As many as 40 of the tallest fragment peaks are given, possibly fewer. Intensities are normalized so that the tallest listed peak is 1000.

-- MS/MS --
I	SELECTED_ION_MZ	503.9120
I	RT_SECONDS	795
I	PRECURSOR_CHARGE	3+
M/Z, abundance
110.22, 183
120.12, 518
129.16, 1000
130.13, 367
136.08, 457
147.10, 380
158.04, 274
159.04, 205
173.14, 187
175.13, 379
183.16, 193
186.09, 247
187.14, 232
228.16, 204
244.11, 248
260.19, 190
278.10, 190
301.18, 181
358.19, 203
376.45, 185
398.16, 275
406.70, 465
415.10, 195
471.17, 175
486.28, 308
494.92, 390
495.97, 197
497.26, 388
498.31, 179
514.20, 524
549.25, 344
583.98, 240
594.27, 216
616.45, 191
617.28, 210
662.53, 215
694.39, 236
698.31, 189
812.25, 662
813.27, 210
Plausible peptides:
* NALNEGVPMQGHSR, high
Modified residues: none; Theoretical neutral mass: 1508.7154 Da; Precursor error: -0.8 ppm; Explained intensity: 29%; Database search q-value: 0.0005; Source protein: Nuclear pore complex protein Nup205 (Nup205, Q8IQV9); Location: 86-99; Organism: Drosophila melanogaster; Precursor neutral mass: 1508.714 Da
Peak annotations: 110.22 H immonium, 158.04 a2 or y1-NH3, 175.13 y1, 186.09 b2, 244.11 y2-H2O, 358.19 y6 2+, 406.70 y7 2+, 549.25 y10 2+, 698.31 b7 or y13 2+, 812.25 y7, 813.27 y7 isotope

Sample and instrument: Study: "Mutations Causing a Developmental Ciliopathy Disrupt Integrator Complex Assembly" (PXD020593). Species in the dataset: Drosophila melanogaster and Homo sapiens. The study identifies INTS13 germline variants in families with an oral-facial-digital ciliopathy and tests how they affect Integrator complex assembly. These runs are affinity pull-downs from nuclear extracts of S2 cells expressing tagged wild-type INTS13, the two patient-derived INTS13 variants, or INTS15, compared with control pull-downs, to identify co-purifying Integrator subunits. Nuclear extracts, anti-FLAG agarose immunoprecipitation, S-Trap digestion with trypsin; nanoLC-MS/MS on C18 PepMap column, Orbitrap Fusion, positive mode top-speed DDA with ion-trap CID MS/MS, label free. Recorded for this sample: strain: S2. Protease: trypsin. Measurements were performed with Orbitrap Fusion as the instrument. The fragment scans are low resolution (about ±0.5 m/z).